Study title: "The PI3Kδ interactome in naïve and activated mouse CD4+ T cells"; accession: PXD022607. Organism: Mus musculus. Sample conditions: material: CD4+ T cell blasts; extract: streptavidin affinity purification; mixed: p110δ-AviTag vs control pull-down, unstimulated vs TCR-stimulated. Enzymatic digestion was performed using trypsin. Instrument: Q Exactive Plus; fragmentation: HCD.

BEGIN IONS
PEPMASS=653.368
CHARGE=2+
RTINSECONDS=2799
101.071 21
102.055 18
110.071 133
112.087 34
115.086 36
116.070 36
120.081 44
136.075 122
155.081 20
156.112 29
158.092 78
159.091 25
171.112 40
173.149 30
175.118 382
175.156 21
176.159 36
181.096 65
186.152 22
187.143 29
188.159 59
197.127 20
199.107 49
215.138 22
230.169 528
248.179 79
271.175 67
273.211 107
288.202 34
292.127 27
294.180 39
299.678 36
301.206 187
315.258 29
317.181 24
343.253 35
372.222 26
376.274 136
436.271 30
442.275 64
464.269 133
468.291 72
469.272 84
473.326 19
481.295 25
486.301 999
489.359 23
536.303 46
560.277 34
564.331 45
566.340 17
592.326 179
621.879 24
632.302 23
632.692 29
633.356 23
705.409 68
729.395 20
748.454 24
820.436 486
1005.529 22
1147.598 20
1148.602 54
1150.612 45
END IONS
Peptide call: (+229.16)-AYQIDPTLR (99%)
Monoisotopic mass: 1304.7291 Da
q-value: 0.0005
Protein: Activating signal cointegrator 1 complex subunit 3 (Ascc3, E9PZJ8)
Order taken from the database: P6-T7
Identified fragments: 101.071 is immonium Q, 112.087 is immonium R-NH3, 136.075 is immonium Y, 158.092 is y1-NH3, 171.112 is internal PT-CO, 175.118 is y1, 181.096 is internal PT-H2O, 187.143 is internal TL-CO, 197.127 is internal TL-H2O, 199.107 is internal PT, 215.138 is internal TL, 230.169 is whole tag, 271.175 is y2-NH3, 273.211 is a1, 288.202 is y2, 292.127 is internal YQ, 301.206 is b1, 372.222 is y3-NH3, 436.271 is a2, 464.269 is b2, 468.291 is y4-H2O, 469.272 is y4-NH3, 486.301 is y4, 564.331 is a3, 592.326 is b3, 705.409 is b4, 820.436 is b5, 1005.529 is y8